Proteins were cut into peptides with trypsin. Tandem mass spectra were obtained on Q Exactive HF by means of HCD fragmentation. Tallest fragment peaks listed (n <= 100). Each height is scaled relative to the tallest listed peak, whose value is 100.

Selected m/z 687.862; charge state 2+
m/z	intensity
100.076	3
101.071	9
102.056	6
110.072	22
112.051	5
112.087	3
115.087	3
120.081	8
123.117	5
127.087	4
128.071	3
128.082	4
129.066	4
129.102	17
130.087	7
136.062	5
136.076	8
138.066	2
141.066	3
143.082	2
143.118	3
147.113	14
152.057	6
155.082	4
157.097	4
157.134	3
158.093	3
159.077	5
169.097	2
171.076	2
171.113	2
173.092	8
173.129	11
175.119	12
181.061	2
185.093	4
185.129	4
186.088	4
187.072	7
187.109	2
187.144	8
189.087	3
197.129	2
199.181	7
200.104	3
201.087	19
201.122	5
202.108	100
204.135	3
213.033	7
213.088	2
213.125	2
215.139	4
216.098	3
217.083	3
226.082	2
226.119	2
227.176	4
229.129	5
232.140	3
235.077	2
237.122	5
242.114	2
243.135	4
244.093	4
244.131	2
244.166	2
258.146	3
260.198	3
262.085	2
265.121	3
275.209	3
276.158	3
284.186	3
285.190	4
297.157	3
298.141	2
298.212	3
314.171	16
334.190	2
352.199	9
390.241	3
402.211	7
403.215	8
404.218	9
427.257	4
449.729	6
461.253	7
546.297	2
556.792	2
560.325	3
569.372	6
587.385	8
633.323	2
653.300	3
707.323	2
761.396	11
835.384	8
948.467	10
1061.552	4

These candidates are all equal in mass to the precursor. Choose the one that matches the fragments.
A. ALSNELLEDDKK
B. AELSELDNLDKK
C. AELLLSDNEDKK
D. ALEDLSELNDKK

Answer C: AELLLSDNEDKK. For the b and y ions, the match counts are 4 for A, 6 for B, 10 for C and 6 for D.

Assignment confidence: 99%
Identified fragments:
* 102.056 = imm E
* 129.102 = y1-H2O
* 130.087 = y1-NH3
* 147.113 = y1
* 173.092 = a2
* 201.087 = b2
* 275.209 = y2
* 314.171 = b3
* 390.241 = y3
* 427.257 = b4
* 633.323 = y5
* 835.384 = y7
* 948.467 = y8
* 1061.552 = y9